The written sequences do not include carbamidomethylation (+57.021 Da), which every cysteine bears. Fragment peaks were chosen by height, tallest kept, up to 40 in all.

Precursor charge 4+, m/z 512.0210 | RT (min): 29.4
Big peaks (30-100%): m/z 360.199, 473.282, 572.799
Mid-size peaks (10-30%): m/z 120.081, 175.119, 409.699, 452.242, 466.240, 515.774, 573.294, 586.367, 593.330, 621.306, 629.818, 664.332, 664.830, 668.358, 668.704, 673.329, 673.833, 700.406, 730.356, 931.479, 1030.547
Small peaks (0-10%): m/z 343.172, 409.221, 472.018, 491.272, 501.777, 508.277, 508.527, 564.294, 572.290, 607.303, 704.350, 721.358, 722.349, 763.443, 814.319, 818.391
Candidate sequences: {"GATLSHHNIVNNSNLIGQR": "high, 99%"}
PTMs: none
Bonds covered: 11 of 18
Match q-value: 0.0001
Neutral mass: 2044.055 Da
Peak identities: y1 +R (175.12), y3 +GQ (360.20), y4 +I (473.28), y5 +L (586.37), y6 +N (700.41), b7 (704.35), b8 +N (818.39), b8(2+) (409.70), b9 +I (931.48), b9(2+) (466.24), b10 +V (1030.55), b10(2+) (515.77), b11(2+) +N (572.80), b12(2+) +N (629.82), b13(2+) +S (673.33), b14(2+) +N (730.36), y3-NH3 (343.17), b12-NH3(2+) (621.31), b13-H2O(2+) (664.33), b13-NH3(2+) (664.83), b14-H2O(2+) (721.36), b13(2+) M+1 (673.83)

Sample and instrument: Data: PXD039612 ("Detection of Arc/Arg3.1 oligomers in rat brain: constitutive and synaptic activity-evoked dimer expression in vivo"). Sample source (organism): Rattus norvegicus. Proteolysis: trypsin. Measured on Orbitrap Exploris 480 (HCD).